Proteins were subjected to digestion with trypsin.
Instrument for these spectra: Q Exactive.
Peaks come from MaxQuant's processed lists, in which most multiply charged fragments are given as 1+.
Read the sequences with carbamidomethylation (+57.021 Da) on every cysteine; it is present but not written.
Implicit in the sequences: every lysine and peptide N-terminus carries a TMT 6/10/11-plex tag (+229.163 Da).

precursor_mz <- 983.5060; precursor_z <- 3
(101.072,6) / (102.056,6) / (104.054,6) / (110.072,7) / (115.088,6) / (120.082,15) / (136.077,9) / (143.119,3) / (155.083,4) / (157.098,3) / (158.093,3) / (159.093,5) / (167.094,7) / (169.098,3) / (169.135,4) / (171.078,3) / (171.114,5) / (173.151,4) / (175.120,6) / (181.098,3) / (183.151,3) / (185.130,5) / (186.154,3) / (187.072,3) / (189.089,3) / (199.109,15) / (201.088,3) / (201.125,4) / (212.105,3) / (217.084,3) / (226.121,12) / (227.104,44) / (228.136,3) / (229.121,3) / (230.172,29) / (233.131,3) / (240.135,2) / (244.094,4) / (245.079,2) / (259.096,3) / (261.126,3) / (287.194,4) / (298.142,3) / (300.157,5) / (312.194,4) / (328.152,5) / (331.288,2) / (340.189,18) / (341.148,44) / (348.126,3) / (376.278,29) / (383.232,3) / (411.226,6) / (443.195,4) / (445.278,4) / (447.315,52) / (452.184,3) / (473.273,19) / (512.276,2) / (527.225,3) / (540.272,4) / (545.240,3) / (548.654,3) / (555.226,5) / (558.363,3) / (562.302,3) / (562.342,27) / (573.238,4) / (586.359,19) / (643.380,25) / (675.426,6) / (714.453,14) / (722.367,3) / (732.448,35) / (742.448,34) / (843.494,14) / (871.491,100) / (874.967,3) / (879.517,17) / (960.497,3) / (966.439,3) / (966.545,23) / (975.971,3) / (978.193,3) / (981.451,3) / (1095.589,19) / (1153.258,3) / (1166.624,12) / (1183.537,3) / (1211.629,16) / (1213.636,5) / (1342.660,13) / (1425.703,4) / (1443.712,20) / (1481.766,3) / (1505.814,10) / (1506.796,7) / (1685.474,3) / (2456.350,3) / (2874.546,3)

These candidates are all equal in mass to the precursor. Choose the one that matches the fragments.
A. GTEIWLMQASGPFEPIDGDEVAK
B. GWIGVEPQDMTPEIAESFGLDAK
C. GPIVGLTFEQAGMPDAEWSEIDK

Candidate B, GWIGVEPQDMTPEIAESFGLDAK.

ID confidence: firm
Interpreted peaks:
101.072  Imm-Q
102.056  Imm-E
104.054  Imm-M
120.082  Imm-F
143.119  internal IG-CO
157.098  internal GV
159.093  Imm-W
171.114  internal IG
181.098  internal TP-H2O
185.130  internal IA
187.072  internal DA
189.089  internal ES-CO
199.109  internal TP
201.088  internal AE
201.125  internal VE-CO
217.084  internal ES
226.121  internal PQ
227.104  internal EP
229.121  internal VE
230.172  whole tag
244.094  internal QD
287.194  b1
300.157  internal LDA
328.152  internal TPE
340.189  internal PEI
341.148  internal PQD
348.126  internal DMT
376.278  y1
411.226  internal PEIA
445.278  a2
447.315  y2
473.273  b2
540.272  internal PEIAE
558.363  a3
562.342  y3
573.238  internal PQDMT
586.359  b3
643.380  b4
675.426  y4
714.453  a5
732.448  y5
742.448  b5
843.494  a6
871.491  b6
879.517  y6
966.545  y7
1095.589  y8
1166.624  y9
1211.629  b9
1342.660  b10
1425.703  b11-H2O
1443.712  b11
1505.814  y12